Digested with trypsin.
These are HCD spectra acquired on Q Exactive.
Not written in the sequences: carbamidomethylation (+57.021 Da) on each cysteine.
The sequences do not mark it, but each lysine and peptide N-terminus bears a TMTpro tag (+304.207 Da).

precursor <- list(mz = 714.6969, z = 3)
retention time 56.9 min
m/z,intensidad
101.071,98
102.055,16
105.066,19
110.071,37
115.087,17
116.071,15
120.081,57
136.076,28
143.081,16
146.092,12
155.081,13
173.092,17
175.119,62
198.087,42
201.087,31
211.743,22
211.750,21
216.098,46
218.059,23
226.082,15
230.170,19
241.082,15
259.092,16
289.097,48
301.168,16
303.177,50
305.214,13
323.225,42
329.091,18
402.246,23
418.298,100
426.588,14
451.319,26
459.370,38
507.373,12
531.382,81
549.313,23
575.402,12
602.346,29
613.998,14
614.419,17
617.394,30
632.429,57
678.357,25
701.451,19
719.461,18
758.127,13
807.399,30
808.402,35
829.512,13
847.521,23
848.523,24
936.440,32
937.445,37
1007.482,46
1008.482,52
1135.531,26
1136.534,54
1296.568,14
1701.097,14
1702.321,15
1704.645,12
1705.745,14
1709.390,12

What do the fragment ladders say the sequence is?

The precursor at m/z 714.6969 with charge 3+ has a neutral mass of 2141.069 Da.

y series | from C-terminus | start H2O + H+ (19.018):
y1 175.119: +156.101 = R
y2 303.177: +128.058 = Q
y3 402.246: +99.069 = V
y4 549.313: +147.067 = F
y5 678.357: +129.044 = E
y6 807.399: +129.042 = E
y7 936.440: +129.041 = E
y8 1007.482: +71.042 = A
y ion 1135.531: +128.049 = a mass that would fit Q, or A + G
MH+ minus the last y ion: 1006.55 = a gap of unknown composition

b-ion series, N-terminus onward, starting at 1.007 (a proton):
b1 418.298: +417.291 = L/I with the terminal +304.21
b2 531.382: +113.084 = L/I
b3 632.429: +101.047 = T
b4 719.461: +87.032 = S
b5 847.521: +128.060 = Q

Given the precursor mass, the b ion at 847.521 and the y ion at 1135.531 break bonds that are 160.03 apart: C(+57.02)

That gives LLTSQC{128.049}AEEEFVQR; these steps do not settle the rest. Each L may be isoleucine.

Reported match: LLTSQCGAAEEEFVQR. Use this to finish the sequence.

GA weighs 128.059, for the gap of 128.049.
Whole peptide: calculated 2141.075 Da, measured 2141.069.

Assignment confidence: 99%
Ions assigned:
y1: 175.119
y2: 303.177
y3: 402.246
y4: 549.313
y5: 678.357
y6: 807.399
y7: 936.440
y8: 1007.482
y10: 1135.531
b1: 418.298
b2: 531.382
b3: 632.429
b4: 719.461
b5: 847.521
b3-H2O: 614.419
b4-H2O: 701.451
b5-H2O: 829.512
int(CGA): 289.097
Q immonium: 101.071
E immonium: 102.055
F immonium: 120.081
cleaved tag: 305.214
b5 13C: 848.523
y7 13C: 937.445
y8 13C: 1008.482